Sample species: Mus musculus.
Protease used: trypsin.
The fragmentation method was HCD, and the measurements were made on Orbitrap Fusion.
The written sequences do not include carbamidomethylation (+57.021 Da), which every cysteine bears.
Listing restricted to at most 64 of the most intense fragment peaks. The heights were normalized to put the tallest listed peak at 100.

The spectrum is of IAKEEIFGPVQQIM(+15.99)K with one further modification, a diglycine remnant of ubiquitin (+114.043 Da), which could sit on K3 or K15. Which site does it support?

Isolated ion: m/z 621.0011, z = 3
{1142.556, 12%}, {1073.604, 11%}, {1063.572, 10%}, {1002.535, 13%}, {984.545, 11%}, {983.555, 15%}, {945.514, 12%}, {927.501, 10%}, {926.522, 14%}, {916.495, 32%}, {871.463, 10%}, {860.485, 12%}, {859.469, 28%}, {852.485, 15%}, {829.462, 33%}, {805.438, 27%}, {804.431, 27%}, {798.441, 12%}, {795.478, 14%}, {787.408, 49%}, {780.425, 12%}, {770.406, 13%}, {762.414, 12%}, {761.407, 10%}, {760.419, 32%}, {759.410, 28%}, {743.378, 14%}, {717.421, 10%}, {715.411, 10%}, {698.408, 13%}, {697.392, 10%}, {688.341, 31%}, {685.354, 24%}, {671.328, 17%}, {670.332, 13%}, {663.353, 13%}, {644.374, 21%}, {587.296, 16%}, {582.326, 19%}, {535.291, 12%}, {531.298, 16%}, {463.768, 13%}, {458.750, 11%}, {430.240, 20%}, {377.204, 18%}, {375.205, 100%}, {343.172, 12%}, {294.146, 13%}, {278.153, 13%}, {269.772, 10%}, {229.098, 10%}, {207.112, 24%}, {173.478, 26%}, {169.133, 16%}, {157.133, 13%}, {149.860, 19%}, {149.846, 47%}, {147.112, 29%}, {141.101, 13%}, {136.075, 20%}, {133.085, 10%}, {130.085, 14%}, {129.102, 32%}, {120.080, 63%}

The position is K3, as in IAK(+114.04)EEIFGPVQQIM(+15.99)K. With the modification on K3 there is a fit to y1 at 147.112, y7 at 859.469 and y8 at 916.495; with it on K15 there is not.

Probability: 0.99
Interpreted peaks: Imm-F at 120.080, y1-H2O at 129.102, y1-NH3 at 130.085, y1 at 147.112, a2 at 157.133, y2 at 294.146, y7++ at 430.240, y8++ at 458.750, y4 at 535.291, y5 at 663.353, b5 at 685.354, y6 at 762.414, b6-H2O at 780.425, y7-CH4SO at 795.478, b6 at 798.441, y7 at 859.469, y8 at 916.495, b7-H2O at 927.501, b7 at 945.514, b8 at 1002.535, y9 at 1063.572